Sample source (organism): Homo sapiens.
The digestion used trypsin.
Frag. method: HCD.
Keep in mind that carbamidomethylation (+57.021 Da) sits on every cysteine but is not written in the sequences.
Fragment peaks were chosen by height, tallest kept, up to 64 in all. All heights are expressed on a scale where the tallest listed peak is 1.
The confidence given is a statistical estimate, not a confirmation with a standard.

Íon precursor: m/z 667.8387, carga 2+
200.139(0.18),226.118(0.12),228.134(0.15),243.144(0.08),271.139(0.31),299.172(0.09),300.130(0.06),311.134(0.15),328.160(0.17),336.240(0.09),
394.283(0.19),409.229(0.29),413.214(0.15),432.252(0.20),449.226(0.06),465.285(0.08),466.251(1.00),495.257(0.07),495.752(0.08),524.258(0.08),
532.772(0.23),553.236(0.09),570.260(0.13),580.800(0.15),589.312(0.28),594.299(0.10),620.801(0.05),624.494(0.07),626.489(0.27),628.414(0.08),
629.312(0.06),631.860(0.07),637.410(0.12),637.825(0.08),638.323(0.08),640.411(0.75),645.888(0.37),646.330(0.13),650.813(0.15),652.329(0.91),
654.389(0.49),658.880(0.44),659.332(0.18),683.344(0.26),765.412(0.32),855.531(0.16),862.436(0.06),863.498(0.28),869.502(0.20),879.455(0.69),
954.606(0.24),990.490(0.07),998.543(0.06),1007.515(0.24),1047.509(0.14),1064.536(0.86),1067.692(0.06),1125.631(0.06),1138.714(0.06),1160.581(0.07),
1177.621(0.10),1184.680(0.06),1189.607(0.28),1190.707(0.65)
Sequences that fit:
1. (+43.01)-NLGQNLWGPHR (secure)
Formula: C58H87N21O16 | Mass error: -0.8 ppm | Bond coverage: 8 of 10 | Protein match: Protein RCC2 (RCC2, Q9P258) | Organism: Homo sapiens
What each peak is: 200.139 = NL-CO internal; 228.134 = NL internal; 243.144 = a2; 271.139 = b2; 299.172 = LGQ internal; 300.130 = GQN internal; 311.134 = b3-NH3; 328.160 = b3; 409.229 = y3; 413.214 = LGQN internal; 449.226 = y4-NH3; 466.251 = y4; 495.752 = y8-NH3++; 524.258 = y9-NH3++; 532.772 = y9++; 553.236 = b5-NH3; 570.260 = b5; 580.800 = y10-NH3++; 589.312 = y10++; 652.329 = y5; 683.344 = b6; 765.412 = y6; 862.436 = y7-NH3; 879.455 = y7; 990.490 = y8-NH3; 1007.515 = y8; 1047.509 = y9-NH3; 1064.536 = y9; 1177.621 = y10